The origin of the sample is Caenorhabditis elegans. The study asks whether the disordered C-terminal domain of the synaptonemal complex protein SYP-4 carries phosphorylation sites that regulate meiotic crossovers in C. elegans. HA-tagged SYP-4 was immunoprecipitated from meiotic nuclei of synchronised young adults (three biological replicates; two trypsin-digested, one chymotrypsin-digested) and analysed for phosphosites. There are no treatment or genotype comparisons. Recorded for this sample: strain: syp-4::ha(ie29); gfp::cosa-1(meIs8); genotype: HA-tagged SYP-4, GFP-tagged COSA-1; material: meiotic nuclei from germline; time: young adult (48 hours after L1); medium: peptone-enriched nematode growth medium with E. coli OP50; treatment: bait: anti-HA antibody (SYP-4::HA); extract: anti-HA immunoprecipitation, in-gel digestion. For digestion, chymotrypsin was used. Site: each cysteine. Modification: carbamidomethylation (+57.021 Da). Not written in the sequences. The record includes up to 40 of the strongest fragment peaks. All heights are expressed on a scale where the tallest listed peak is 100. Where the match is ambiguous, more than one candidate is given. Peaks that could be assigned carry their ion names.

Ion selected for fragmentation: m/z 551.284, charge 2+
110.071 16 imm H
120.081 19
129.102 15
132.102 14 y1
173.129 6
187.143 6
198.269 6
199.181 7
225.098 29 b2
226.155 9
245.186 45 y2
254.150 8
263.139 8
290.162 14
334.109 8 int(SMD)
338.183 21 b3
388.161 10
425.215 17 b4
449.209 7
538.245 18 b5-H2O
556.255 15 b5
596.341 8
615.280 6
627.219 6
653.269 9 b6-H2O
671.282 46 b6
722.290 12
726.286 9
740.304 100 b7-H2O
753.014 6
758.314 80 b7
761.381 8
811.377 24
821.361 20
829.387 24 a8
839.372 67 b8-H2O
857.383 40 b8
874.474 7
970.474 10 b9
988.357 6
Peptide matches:
1) HSISMDSVIL: 99%
Modified residues: none
Intensity explained: 71%
Bond coverage: 8 of 9
Protein match: Pre-rRNA-processing protein pro-1 (pro-1, Q22006)
Protein's organism: Caenorhabditis elegans
Stretches of unproven order: H1-S2